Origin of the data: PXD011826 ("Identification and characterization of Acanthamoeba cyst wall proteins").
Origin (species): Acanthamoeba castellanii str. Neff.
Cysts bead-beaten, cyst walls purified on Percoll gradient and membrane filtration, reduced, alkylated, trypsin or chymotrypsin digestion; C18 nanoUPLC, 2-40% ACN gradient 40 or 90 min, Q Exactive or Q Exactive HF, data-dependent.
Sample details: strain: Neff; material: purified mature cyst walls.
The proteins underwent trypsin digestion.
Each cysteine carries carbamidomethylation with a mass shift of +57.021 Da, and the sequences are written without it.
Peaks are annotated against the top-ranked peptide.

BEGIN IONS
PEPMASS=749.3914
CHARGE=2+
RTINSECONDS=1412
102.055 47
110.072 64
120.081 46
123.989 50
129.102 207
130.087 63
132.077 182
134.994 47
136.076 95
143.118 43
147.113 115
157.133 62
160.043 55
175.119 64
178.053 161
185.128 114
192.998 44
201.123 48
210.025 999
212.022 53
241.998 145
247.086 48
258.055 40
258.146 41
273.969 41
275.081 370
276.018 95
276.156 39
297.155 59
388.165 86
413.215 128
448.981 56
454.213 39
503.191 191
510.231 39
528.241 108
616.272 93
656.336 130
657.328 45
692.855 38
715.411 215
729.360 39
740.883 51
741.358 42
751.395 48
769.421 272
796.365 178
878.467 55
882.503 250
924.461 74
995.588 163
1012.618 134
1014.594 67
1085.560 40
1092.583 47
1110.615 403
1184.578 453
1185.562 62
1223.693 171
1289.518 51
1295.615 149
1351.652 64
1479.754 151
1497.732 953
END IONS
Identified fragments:
102.055,immonium E
110.072,immonium H
129.102,y1-H2O
130.087,y1-NH3
147.113,y1
247.086,a2
258.055,b2-NH3
258.146,y2-H2O
275.081,b2
276.156,y2
388.165,b3
413.215,y3
503.191,b4
510.231,y4-H2O
528.241,y4
616.272,b5
656.336,y5
729.360,b6
740.883,p-NH3 2+
769.421,y6
882.503,y7
995.588,y8
1085.560,b9
1110.615,y9
1223.693,y10
Suggested sequence: NCLDLIIKDHEK - almost certain, 99%
Calculated monoisotopic mass: 1496.7657 Da; Precursor mass error: +1.7 ppm; Matched intensity: 38%; Backbone bonds with an ion: 10 of 11; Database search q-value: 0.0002; Protein match: Hemerythrin hhe cation binding subfamily protein (ACA1_272250, L8HFD2)